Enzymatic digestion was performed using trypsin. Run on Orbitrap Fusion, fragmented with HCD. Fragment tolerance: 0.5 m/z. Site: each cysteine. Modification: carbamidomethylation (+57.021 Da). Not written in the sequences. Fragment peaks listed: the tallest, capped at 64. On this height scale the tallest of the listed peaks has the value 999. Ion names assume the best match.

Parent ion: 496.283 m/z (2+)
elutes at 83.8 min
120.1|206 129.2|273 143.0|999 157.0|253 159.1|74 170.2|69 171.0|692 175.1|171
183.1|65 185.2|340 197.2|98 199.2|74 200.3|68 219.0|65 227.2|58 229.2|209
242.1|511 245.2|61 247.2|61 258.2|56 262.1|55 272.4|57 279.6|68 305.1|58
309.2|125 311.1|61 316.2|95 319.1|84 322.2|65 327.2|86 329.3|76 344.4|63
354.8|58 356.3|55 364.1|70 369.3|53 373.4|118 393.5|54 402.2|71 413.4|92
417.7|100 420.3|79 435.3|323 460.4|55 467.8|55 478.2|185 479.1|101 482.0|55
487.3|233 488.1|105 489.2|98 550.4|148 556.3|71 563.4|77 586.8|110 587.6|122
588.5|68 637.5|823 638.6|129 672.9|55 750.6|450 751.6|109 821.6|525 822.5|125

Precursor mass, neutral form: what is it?
From (m/z − 1.00728) × 2 we get 990.551 Da.

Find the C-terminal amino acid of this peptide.
R (arginine).

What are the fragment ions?
120.1 (immonium F), 143.0 (a(2)), 171.0 (b(2)), 175.1 (y(1)), 242.1 (b(3)), 322.2 (y(2)), 435.3 (y(3)), 467.8 (y(8)++), 487.3 (precursor-H2O++), 550.4 (y(4)), 637.5 (y(5)), 638.6 (y(5) iso1), 750.6 (y(6)), 751.6 (y(6) iso1), 821.6 (y(7)), 822.5 (y(7) iso1)

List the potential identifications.
1. GLALSDLFR 99%

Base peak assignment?
The ion observed at m/z 143.0 is a(2). It represents the first 2 residues (GL), charge 1+, minus CO.

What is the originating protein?
ABC transporter ATPase component, putative bacteriocin/pheromone secretion protein (TK0001_1395, A0A2N9AKV5), residues 153 to 161 (not unique: other genes encoding it, 2).